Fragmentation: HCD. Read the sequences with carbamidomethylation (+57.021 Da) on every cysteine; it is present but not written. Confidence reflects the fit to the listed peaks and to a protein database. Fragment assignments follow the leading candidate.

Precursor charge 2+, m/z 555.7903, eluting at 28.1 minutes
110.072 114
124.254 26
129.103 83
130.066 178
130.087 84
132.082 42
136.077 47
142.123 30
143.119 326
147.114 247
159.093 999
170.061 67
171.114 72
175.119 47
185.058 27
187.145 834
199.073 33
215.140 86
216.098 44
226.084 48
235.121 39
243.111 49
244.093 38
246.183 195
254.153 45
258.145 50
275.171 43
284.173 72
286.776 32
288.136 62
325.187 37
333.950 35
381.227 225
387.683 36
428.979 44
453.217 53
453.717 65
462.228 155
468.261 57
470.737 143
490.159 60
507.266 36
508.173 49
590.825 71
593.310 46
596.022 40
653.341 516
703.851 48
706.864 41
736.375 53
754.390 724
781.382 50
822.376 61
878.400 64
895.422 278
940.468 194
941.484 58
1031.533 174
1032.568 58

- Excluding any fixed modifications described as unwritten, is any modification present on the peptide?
  Nope.

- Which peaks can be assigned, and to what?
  {"y1 +K": 147.114, "y2 +H": 284.173, "y3 +P": 381.227, "y4 +S": 468.261, "y6 +GQ": 653.341, "y7 +T": 754.390, "y8 +W": 940.468, "y8^2": 470.737, "b2 +GL": 171.114, "y1-H2O": 129.103, "y1-NH3": 130.087, "y7-H2O": 736.375, "y8-NH3^2": 462.228, "a2": 143.119, "internal QS": 216.098, "internal PH": 235.121, "internal WT": 288.136, "imm. H": 110.072, "imm. W": 159.093}

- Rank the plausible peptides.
  GLWTGQSPHK
Confidence in the match: near certain

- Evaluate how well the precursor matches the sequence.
  The calculated m/z is 555.7882, so the error is +3.8 ppm.

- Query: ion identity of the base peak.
  The identity of the m/z 159.093 peak is imm. W: the immonium ion of tryptophan.

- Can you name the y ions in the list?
  y1, y2, y3, y4, y6, y7 and y8.